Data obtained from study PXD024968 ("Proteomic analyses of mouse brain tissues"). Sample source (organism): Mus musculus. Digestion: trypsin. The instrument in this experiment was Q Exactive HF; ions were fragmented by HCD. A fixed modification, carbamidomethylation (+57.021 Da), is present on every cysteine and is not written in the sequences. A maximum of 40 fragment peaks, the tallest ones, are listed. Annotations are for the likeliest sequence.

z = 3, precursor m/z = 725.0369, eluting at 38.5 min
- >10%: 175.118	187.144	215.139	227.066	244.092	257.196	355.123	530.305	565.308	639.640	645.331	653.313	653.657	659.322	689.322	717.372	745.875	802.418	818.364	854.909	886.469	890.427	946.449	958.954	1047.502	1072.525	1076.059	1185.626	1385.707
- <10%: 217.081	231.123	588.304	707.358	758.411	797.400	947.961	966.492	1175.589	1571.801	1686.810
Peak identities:
- y1 +R, 175.118
- y4 +NLQ, 530.305
- y5 +D, 645.331
- y6 +I, 758.411
- y7 +Q, 886.469
- y9 +GE, 1072.525
- y10 +L, 1185.626
- y12 +AE, 1385.707
- y14 +SV, 1571.801
- y15(2+) +D(+21.98), 854.909
- y16(2+) +A, 890.427
- y17(2+) +H, 958.954
- y17(3+), 639.640
- b2 +KK, 257.196
- b6, 689.322
Shortlist:
1. KKHADSVAELGEQIDNLQR plus a sodium ion in place of a proton (+21.982 Da), site not determined - strong